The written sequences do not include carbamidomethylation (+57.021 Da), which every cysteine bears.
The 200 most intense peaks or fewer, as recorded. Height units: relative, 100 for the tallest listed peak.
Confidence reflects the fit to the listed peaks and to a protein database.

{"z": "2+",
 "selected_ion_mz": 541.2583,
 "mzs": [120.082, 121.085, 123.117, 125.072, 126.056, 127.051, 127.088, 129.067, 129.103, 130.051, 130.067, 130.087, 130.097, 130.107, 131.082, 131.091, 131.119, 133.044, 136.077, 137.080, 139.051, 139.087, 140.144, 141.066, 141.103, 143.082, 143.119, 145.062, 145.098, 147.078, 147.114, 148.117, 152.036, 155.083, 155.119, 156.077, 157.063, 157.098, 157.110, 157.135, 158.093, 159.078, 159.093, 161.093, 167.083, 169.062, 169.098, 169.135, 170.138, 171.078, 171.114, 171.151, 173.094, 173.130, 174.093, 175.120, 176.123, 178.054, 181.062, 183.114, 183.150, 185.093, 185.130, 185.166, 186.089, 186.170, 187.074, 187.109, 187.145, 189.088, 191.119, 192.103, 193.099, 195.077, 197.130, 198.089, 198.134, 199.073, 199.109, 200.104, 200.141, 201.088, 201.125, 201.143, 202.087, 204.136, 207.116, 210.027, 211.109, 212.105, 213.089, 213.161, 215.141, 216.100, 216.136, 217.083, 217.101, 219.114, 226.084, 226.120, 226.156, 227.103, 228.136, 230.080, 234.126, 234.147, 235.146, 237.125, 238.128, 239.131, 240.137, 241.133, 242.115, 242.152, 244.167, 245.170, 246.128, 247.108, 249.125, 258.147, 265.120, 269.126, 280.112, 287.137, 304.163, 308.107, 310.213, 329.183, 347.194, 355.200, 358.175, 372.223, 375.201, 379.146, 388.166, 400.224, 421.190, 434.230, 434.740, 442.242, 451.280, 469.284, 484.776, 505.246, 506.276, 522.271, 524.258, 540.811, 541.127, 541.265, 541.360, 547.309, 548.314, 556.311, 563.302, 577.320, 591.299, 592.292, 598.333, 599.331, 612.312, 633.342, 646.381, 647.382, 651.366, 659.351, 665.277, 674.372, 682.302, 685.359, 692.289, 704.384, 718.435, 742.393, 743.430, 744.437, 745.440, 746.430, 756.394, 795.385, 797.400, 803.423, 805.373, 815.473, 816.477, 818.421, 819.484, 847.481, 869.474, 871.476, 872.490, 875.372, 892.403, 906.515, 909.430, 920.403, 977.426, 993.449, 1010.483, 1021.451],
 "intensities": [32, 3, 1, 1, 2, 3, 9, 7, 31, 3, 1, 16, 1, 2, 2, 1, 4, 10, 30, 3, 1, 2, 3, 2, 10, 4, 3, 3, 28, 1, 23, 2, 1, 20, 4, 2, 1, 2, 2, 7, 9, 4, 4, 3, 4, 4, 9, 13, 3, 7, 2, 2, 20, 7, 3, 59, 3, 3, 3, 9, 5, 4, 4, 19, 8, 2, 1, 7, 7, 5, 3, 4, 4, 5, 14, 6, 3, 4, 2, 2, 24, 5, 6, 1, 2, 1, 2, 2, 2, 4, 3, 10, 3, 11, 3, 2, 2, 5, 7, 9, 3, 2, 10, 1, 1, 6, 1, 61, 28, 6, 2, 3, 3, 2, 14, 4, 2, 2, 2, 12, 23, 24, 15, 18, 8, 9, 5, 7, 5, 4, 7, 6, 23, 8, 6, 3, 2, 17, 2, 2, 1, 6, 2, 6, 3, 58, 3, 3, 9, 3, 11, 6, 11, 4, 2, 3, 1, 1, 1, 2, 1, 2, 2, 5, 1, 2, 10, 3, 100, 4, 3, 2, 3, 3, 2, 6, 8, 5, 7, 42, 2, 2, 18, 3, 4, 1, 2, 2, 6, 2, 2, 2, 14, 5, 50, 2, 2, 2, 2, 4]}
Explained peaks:
* 175.120 = y_1+
* 304.163 = y_2+
* 375.201 = y_3+
* 522.271 = y_4+
* 682.302 = y_5+
* 795.385 = y_6+
* 909.430 = y_7+
* 1010.483 = y_8+
* 173.094 = b_2+
* 287.137 = b_3+
* 400.224 = b_4+
* 157.110 = y_1-H2O+
* 158.093 = y_1-NH3+
* 358.175 = y_3-NH3+
* 505.246 = y_4-NH3+
* 665.277 = y_5-NH3+
* 892.403 = y_7-NH3+
* 993.449 = y_8-NH3+
* 155.083 = b_2-H2O+
* 269.126 = b_3-H2O+
* 145.098 = a_2+
* 541.265 = parent++
* 191.119 = int. FA-CO
* 198.089 = int. TN-H2O
* 200.141 = int. NL-CO
* 201.088 = int. AE
* 216.100 = int. TN
* 219.114 = int. FA
* 228.136 = int. NL
* 280.112 = int. CF-CO
* 308.107 = int. CF
* 329.183 = int. TNL
* 379.146 = int. CFA
* 388.166 = int. NLC
* 421.190 = int. LCF
* 120.082 = imm. F
* 133.044 = imm. C(cam)
* 121.085 = imm. F M+1
* 176.123 = y_1+ M+1
* 201.143 = int. NL-CO M+1
* 217.101 = int. TN M+1
Sequences that fit:
* ATNLCFAER (99%)
Formula: C45H72N14O15S
Monoisotopic mass: 1080.5022 Da
Mass error: -0.2 ppm
Explained intensity: 45%
Cleavages seen: 8 of 8
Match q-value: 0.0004
Taxon: Homo sapiens

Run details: The sample was taken from Homo sapiens. Enzyme: trypsin. The instrument used was Q Exactive. Peaks come from MaxQuant's processed lists, in which most multiply charged fragments are given as 1+.